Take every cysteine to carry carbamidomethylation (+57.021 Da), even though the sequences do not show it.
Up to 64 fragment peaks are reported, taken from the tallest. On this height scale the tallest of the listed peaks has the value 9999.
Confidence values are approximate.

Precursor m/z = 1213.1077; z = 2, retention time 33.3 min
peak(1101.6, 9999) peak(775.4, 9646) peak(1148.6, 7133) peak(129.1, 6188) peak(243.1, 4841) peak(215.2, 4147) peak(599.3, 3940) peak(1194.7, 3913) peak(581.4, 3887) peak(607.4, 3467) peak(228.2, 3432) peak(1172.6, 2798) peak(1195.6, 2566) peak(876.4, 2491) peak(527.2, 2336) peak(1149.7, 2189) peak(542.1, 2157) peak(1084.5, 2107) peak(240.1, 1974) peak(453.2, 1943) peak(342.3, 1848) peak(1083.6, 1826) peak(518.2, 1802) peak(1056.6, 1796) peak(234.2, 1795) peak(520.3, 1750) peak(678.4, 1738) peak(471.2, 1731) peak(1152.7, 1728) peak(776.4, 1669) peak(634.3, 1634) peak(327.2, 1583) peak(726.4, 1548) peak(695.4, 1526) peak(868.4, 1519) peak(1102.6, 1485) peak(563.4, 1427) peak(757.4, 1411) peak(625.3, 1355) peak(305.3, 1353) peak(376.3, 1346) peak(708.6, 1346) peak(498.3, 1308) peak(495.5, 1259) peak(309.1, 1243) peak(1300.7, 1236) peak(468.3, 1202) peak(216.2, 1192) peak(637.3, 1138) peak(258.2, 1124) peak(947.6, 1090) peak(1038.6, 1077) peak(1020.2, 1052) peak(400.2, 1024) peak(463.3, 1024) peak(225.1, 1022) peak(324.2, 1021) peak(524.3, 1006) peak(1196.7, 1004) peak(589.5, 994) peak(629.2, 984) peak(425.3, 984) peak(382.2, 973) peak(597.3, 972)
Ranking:
1) ELVKEPLSNDGAAPGATPASGSAASK - 98%
Modified residues: none; Formula: C102H169N29O39; Theoretical neutral mass: 2424.2132 Da; Protein: Vacuolar protein sorting-associated protein 11 homolog (VPS11, Q9H270); Protein positions: 16-41; Organism: Homo sapiens; Residues whose order the peaks leave open: K4-E5, P6-N9, G11-A12, P14-G15, P18-A19, S25-K26
Fragment annotation: y1-H2O (129.1), a2 (215.2), b2-H2O (225.1), y2 (234.2), b2 (243.1), y3 (305.3), b3-H2O (324.2), b3 (342.3), y4 (376.3), b4-NH3 (453.2), y5 (463.3), y6 (520.3), b5-H2O (581.4), b5 (599.3), y7 (607.4), y8 or b6-H2O (678.4), y17++ (708.6), y9 (775.4), y9 iso1 (776.4), y10 (876.4), y11 (947.6), y13 (1101.6), y13 iso1 (1102.6), y25++ (1148.6), y14 (1172.6), y16 (1300.7)

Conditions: The sample comes from Homo sapiens. Sample details: run type: fraction series; strain: HCCLM3; material: cultured cells; health: hepatocellular carcinoma; medium: DMEM with 10% fetal bovine serum; extract: whole-cell lysate tryptic peptides, high-pH reversed-phase fractionated; fraction: 3. Proteolysis: trypsin. Fragment spectra were generated by HCD and measured on Q Exactive HF. Low-resolution MS/MS; allow 0.5 m/z on fragment masses.